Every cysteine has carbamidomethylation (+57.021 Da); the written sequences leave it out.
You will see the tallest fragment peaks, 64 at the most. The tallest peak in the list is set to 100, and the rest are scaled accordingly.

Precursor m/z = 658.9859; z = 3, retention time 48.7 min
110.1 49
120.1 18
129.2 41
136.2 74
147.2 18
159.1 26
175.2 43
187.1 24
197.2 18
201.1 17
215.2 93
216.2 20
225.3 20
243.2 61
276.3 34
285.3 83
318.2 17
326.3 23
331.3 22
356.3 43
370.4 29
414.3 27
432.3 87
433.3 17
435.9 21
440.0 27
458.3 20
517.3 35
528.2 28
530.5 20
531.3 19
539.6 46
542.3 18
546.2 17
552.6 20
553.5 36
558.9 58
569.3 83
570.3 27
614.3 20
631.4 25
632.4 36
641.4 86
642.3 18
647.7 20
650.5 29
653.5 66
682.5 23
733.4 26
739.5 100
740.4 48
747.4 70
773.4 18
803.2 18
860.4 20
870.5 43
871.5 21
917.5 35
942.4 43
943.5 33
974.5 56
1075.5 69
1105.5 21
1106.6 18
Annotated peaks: 175.2: y(1)+ +R, 331.3: y(3)+ +VG, 432.3: y(4)+ +T, 569.3: y(5)+ +H, 285.3: y(5)++, 682.5: y(6)+ +L, 739.5: y(7)+ +G, 370.4: y(7)++, 870.5: y(8)+ +M, 435.9: y(8)++, 517.3: y(9)++ +Y, 558.9: y(14)+++, 187.1: b(2)+ +GE, 942.4: b(8)+, 1105.5: b(9)+ +Y, 553.5: b(9)++, 647.7: b(11)++ +MG, 414.3: y(4)-H2O+, 159.1: a(2)+, 110.1: immonium H, 136.2: immonium Y, 433.3: y(4)+ M+1, 570.3: y(5)+ M+1, 740.4: y(7)+ M+1, 871.5: y(8)+ M+1, 943.5: b(8)+ M+1, 1106.6: b(9)+ M+1
Proposed peptide: GEDLREQNYMGLHTVGR, 0.99
Monoisotopic mass: 1973.9378 Da
Error: -1.0 ppm
Backbone bonds with an ion: 10 of 16
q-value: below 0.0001

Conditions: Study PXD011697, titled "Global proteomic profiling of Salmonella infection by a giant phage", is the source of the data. The sample: organism: Salmonella enterica serovar Typhimurium; material: cells; medium: M9CA medium with glucose. Proteins were subjected to digestion with trypsin. Instrument for these spectra: Orbitrap Fusion Lumos. Expect fragment mass errors of up to 0.5 m/z.